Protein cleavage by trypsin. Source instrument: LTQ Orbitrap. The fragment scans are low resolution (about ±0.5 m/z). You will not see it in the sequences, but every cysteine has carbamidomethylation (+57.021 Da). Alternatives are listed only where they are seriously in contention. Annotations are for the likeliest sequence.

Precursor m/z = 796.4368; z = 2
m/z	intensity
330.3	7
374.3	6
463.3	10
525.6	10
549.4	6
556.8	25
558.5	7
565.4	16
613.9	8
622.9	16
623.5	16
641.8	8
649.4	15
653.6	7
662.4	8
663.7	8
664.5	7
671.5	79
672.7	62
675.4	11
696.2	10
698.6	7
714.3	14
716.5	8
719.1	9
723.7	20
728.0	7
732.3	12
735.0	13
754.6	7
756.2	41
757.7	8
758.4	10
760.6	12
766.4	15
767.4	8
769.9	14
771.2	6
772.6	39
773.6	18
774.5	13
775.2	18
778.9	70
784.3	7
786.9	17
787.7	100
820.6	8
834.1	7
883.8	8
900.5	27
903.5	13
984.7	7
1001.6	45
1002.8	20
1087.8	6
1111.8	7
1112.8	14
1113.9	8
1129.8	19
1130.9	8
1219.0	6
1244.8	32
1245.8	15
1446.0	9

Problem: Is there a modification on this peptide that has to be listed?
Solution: The answer is no.

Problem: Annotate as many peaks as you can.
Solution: b3-18 = 330.3 | y3 = 374.3 | b4 = 463.3 | y10(2+) = 565.4 | y11-18(2+) = 613.9 | y11(2+) = 622.9 | y6-18 = 653.6 | y12-18(2+) = 663.7 | y6 = 671.5 | b6-17 = 675.4 | y7-18 = 754.6 | y7 = 772.6 | y7 13C = 773.6 | parent-18(2+) = 787.7 | b7 = 820.6 | y8 = 900.5 | b8-18 = 903.5 | y9-17 = 984.7 | y9 = 1001.6 | y10-18 = 1111.8 | y10-17 = 1112.8 | y10-17 13C = 1113.9 | y10 = 1129.8 | y10 13C = 1130.9 | y11 = 1244.8 | y11 13C = 1245.8 | b13 = 1446.0

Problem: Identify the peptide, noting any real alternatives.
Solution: FTVDQTQTPSLKVK
Estimated confidence: 0.99
Close rivals: nothing close

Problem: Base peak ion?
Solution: What appears at m/z 787.7 is parent-18(2+), namely the whole peptide after loss of water.

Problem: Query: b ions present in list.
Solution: b4, b7 and b13.